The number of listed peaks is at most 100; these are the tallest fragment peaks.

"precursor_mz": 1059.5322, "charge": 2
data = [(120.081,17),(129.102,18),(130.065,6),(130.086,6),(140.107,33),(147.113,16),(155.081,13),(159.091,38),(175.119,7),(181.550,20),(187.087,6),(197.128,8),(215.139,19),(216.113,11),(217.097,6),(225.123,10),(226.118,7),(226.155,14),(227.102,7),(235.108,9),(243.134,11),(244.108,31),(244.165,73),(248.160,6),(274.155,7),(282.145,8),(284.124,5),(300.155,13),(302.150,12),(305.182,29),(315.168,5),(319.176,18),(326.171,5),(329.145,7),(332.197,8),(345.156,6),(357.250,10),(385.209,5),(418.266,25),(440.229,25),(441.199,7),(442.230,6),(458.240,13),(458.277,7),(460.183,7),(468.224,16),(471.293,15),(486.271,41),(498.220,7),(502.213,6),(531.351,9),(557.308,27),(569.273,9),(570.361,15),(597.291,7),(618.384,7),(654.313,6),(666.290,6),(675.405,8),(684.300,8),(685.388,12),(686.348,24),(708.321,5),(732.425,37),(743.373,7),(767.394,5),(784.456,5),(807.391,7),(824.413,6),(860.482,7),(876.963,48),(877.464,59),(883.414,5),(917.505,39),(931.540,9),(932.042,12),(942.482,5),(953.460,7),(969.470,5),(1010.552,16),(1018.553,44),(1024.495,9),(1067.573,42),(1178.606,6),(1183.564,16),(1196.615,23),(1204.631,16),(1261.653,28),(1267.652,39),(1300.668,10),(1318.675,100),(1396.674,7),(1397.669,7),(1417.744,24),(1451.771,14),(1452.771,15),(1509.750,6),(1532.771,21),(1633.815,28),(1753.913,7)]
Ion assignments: 147.11 y1 +K; 244.17 y2 +P; 357.25 y3 +L; 471.29 y4 +N; 570.36 y5 +V; 685.39 y6 +D; 784.46 y7 +V; 1010.55 y9 +PE; 1067.57 y10 +G; 1196.62 y11 +E; 1267.65 y12 +A; 1451.77 y13 +K(prop); 876.96 y16 2+ +PGF; 942.48 y17 2+ +M; 235.11 b2 +FS; 129.10 y1-H2O; 130.09 y1-NH3; 226.16 y2-H2O; 1178.61 y11-H2O; 217.10 b2-H2O; 502.21 b5-H2O; 284.12 int. EGP; 302.15 int. PGF; 326.17 int. PEV; 329.15 int. DVN; 385.21 int. K(prop)AE; 441.20 int. PEVD; 442.23 int. K(prop)AEG; 486.27 int. PGFK(prop); 557.31 int. PGFK(prop)A; 654.31 int. PEVDVN; 686.35 int. PGFK(prop)AE; 120.08 imm F; 877.46 y16 2+ iso1; 1452.77 y13 iso1
Ranked matches: {"FSMPGFK(prop)AEGPEVDVNLPK": 0.90}
Modifications: propionylation on K7 | Calculated monoisotopic mass: 2117.0503 Da | Explained intensity: 40% | Precursor neutral mass: 2117.050 Da

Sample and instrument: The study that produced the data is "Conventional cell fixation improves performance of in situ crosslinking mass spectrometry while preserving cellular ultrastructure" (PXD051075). Species in the dataset: Escherichia coli and Homo sapiens. The sample: strain: A549; material: cells; treatment: no fixation; dose: 1 mM labeling reagent; time: 30 min labeling; medium: Ham's F-12K with 10% FBS. For digestion, trypsin was used. The mass spectrometer used was Orbitrap Eclipse, with HCD as the fragmentation method.